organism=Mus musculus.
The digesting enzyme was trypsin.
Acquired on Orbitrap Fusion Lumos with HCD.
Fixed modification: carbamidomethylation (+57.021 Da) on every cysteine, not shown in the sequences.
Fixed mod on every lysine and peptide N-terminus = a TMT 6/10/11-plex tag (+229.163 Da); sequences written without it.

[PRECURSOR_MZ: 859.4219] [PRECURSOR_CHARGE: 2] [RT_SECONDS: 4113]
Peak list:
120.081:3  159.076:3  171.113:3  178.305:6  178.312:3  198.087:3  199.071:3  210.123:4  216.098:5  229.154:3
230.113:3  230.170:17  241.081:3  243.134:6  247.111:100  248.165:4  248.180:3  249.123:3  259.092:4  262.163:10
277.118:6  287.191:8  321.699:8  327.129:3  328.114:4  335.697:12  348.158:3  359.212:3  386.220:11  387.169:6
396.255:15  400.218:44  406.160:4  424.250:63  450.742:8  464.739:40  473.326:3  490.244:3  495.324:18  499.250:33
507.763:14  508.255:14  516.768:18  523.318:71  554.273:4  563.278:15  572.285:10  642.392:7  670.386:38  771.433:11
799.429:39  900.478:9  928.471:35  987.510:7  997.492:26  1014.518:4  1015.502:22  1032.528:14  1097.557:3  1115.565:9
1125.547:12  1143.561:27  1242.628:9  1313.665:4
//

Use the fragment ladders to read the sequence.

The neutral mass is 1716.829 Da for the 2+ precursor at m/z 859.4219.

Starting from a proton (1.007), the b series reads from the N-terminus:
b1 287.191: +286.184 = G with the terminal +229.16
b2 424.250: +137.059 = H
b3 523.318: +99.068 = V
b4 670.386: +147.068 = F
b5 799.429: +129.043 = E
b6 928.471: +129.042 = E
b7 1015.502: +87.031 = S
b8 1143.561: +128.059 = Q
b9 1242.628: +99.067 = V
b10 1313.665: +71.037 = A
Remainder from the last b ion to MH+ minus water: 386.16 = a stretch of undetermined residues

Together the steps give GHVFEESQVA(386.16 Da), with each open stretch written as its mass.

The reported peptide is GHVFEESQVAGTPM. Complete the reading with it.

GTPM weighs 386.162, for the gap of 386.16.
Total: 1716.834 Da calculated, 1716.829 Da from the precursor.

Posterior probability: 0.99
Peak identities: immonium F 120.08, int. GT 159.08, int. VA 171.11, int. SQ-H2O 198.09, int. SQ 216.10, int. AGT 230.11, intact tag 230.17, int. EE-H2O 241.08, y(2) 247.11, int. FE-CO 249.12, int. EE 259.09, int. FE 277.12, b(1) 287.19, y(3) 348.16, y(4)-H2O 387.17, a(2) 396.26, int. FEE 406.16, b(2) 424.25, a(3) 495.32, b(7)-H2O++ 499.25, b(7)++ 508.26, b(3) 523.32, b(8)-H2O++ 563.28, b(8)++ 572.29, a(4) 642.39, b(4) 670.39, a(5) 771.43, b(5) 799.43, a(6) 900.48, b(6) 928.47, a(7) 987.51, b(7)-H2O 997.49, b(7) 1015.50, a(8) 1115.57, b(8)-H2O 1125.55, b(8) 1143.56, b(9) 1242.63, b(10) 1313.67